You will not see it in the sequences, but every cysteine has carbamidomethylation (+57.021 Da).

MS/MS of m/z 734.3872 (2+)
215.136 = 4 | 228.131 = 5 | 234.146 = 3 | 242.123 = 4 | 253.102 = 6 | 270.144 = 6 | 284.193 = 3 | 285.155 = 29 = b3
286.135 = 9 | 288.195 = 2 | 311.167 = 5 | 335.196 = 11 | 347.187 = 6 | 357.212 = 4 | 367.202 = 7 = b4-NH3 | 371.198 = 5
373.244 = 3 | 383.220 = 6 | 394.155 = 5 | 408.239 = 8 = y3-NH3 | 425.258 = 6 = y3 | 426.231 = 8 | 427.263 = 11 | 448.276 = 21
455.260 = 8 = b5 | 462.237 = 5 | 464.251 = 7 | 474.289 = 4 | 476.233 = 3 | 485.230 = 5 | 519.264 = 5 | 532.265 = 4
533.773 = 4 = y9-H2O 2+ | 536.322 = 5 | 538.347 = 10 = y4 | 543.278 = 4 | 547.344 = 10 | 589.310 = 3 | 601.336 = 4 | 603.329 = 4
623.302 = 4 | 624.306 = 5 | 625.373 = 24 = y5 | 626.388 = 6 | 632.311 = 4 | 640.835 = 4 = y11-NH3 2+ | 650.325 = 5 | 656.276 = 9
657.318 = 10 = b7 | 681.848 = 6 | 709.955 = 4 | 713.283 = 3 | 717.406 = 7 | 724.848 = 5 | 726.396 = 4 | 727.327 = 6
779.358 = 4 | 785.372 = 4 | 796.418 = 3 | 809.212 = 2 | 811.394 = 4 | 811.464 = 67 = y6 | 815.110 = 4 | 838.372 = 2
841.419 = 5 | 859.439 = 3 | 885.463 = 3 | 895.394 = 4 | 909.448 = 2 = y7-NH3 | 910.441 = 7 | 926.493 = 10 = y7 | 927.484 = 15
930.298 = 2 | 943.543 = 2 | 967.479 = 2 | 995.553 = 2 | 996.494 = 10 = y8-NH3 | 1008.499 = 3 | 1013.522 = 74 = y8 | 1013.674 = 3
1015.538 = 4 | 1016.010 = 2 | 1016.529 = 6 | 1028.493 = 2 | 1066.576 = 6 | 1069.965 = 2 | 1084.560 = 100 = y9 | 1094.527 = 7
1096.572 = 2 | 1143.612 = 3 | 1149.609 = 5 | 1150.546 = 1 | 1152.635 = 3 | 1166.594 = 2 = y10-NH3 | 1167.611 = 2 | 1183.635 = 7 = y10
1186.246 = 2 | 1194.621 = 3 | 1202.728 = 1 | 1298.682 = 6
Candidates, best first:
1. GINVASDWSIHLR (0.99)
Modified residues: none; Molecular formula: C65H102N20O19; Calculated mass: 1466.7630 Da; Explained intensity: 50%; Cleavages seen: 8 of 12; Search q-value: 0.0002; Species: Homo sapiens

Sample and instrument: Material from Homo sapiens was analysed. Cleavage enzyme: trypsin. Instrument = timsTOF Pro. Fragment m/z values are singly charged equivalents where a charge could be assigned, and as recorded otherwise.